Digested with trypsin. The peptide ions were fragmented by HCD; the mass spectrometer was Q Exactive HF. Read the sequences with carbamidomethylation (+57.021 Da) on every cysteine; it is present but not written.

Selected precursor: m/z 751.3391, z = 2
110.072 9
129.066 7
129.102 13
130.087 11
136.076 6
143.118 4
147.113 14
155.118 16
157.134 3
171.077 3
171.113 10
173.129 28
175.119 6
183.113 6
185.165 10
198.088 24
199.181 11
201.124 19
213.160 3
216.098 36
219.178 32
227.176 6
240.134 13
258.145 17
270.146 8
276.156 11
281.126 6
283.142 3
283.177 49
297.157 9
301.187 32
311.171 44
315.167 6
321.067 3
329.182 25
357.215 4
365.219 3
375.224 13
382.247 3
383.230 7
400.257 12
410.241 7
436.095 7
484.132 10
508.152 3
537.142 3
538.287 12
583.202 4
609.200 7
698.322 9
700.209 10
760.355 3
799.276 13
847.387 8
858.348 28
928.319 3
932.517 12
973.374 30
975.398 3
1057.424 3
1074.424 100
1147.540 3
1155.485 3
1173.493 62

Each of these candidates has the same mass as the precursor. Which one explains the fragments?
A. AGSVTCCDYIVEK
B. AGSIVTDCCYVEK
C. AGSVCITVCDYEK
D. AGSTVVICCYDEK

The answer is B, AGSIVTDCCYVEK. The b and y ion matches total 6 for A, 12 for B, 5 for C and 4 for D.

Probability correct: 99%
Peak assignments: 129.066 b2 | 129.102 y1-H2O | 130.087 y1-NH3 | 136.076 imm(Y) | 147.113 y1 | 173.129 int. SI-CO | 183.113 int. SI-H2O | 185.165 int. IV-CO | 198.088 b3-H2O | 201.124 int. SI | 213.160 int. IV | 216.098 b3 | 258.145 y2-H2O | 276.156 y2 | 301.187 a4 | 311.171 b4-H2O | 321.067 int. CC | 329.182 b4 | 357.215 y3-H2O | 375.224 y3 | 410.241 b5-H2O | 436.095 int. DCC | 484.132 int. CCY | 537.142 int. TDCC | 538.287 y4 | 583.202 int. CCYV | 698.322 y5 | 858.348 y6 | 973.374 y7 | 1074.424 y8 | 1155.485 y9-H2O | 1173.493 y9